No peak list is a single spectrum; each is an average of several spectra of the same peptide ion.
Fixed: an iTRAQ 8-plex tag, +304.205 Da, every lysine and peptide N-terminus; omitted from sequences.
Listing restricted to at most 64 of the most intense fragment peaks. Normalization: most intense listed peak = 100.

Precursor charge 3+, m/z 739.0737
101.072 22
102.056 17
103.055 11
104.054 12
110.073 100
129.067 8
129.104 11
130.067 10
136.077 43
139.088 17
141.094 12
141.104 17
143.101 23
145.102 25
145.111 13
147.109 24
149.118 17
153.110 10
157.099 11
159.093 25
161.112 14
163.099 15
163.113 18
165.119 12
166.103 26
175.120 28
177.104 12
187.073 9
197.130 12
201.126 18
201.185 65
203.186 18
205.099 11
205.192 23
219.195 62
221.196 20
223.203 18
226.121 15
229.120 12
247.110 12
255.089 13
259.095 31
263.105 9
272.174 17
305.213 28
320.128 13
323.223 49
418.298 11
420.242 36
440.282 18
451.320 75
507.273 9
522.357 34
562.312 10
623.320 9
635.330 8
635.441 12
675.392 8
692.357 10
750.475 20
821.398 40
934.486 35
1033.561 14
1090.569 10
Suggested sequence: N[Deamidated]SQGELVGFDIDLAK
Confidence: very high
Elemental formula: C84[13C]14H159N23[15N]2O32
Calculated monoisotopic mass: 2214.1993 Da
Bond coverage: 12 of 14
Protein: Histidine-binding periplasmic protein (hisJ, P0AEU0)
Residues: 43-57
Order taken from the database: F9-I11
Peak annotations:
  451.320 y1
  522.357 y2
  635.441 y3
  750.475 y4
  420.242 b1
  507.273 b2
  635.330 b3
  692.357 b4
  821.398 b5
  934.486 b6
  1033.561 b7
  1090.569 b8
  320.128 int(GFD)
  101.072 imm. Q
  102.056 imm. E
  305.213 tag ion

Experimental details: The sample analysed here came from Escherichia coli. The peptide ions were fragmented by HCD.